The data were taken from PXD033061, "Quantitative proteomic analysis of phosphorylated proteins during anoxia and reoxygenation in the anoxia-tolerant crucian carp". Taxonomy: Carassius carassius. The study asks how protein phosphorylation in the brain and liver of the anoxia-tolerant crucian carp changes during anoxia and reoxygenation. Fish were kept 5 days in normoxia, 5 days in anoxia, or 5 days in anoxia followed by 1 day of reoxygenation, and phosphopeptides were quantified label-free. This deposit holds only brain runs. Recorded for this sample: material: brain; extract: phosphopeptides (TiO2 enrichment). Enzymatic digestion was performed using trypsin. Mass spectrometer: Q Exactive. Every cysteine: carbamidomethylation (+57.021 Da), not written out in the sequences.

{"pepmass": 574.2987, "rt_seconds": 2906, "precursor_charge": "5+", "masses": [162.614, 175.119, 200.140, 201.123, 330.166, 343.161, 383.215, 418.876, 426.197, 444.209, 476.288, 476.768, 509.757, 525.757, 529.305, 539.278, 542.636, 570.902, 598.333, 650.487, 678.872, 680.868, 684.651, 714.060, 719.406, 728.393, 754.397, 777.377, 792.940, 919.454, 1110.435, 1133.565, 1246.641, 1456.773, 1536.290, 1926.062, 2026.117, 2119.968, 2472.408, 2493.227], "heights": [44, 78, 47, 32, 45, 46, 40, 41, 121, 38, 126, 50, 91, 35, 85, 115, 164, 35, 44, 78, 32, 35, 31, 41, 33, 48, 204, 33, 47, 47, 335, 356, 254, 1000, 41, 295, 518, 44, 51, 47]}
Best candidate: VCHSQTQTDILKPLLGGAGHGSQVAHR, high, 90%
Monoisotopic mass: 2866.4620 Da
Backbone bonds with an ion: 8 of 26
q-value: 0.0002
Order not shown by the fragments: V1-T8, D9-L11, P13-L14, G16-H20, G21-V24, A25-H26
Peaks accounted for: {"y1": 175.119, "internal-TDI": 330.166, "y3": 383.215, "precursor-17^5": 570.902, "y7": 754.397, "y16^2": 792.940, "y12": 1133.565, "y13": 1246.641, "y15": 1456.773, "y19": 1926.062}